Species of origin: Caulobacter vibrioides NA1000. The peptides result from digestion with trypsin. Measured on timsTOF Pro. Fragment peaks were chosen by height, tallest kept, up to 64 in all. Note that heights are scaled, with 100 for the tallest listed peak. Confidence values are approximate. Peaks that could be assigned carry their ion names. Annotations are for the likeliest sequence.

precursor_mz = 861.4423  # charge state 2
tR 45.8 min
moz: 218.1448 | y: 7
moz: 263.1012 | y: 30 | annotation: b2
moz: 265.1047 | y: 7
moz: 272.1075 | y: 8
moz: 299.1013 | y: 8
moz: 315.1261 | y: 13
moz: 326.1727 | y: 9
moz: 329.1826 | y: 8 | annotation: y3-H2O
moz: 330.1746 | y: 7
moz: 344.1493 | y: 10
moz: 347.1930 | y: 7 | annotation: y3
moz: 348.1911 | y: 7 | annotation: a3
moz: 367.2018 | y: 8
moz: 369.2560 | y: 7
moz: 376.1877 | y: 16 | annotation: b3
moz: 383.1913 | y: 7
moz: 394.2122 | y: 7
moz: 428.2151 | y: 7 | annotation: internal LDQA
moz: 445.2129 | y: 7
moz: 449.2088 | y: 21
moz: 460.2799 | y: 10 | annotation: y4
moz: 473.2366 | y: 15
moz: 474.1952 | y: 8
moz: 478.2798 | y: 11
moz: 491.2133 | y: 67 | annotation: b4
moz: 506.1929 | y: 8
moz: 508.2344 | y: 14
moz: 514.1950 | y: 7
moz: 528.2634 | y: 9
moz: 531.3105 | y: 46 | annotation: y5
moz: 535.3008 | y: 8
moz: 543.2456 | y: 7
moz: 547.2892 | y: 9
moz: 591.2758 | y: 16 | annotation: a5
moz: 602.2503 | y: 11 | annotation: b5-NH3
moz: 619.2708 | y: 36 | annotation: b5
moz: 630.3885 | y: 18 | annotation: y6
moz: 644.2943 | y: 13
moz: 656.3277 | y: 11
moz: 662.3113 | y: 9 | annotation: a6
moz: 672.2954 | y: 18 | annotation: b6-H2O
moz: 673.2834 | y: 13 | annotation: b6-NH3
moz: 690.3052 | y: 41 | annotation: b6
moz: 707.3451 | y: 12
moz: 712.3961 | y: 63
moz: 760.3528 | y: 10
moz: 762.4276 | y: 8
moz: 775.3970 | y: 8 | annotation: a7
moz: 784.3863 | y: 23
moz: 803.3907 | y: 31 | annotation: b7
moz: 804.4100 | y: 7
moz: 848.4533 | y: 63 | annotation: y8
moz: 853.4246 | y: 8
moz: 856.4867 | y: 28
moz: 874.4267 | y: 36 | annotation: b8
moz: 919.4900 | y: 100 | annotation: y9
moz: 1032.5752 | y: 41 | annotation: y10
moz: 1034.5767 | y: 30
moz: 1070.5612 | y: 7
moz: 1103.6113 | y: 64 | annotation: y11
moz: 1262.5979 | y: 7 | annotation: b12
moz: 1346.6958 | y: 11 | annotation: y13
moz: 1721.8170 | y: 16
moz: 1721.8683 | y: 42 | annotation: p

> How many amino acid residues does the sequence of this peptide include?
It contains 16 residues.

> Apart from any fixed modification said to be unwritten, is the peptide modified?
No, there is none to report.

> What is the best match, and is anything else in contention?
1. FDLDQALASMVALEAK 0.99

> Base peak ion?
m/z 919.4900 corresponds to y9, i.e. the last 9 residues (ASMVALEAK), charge 1+.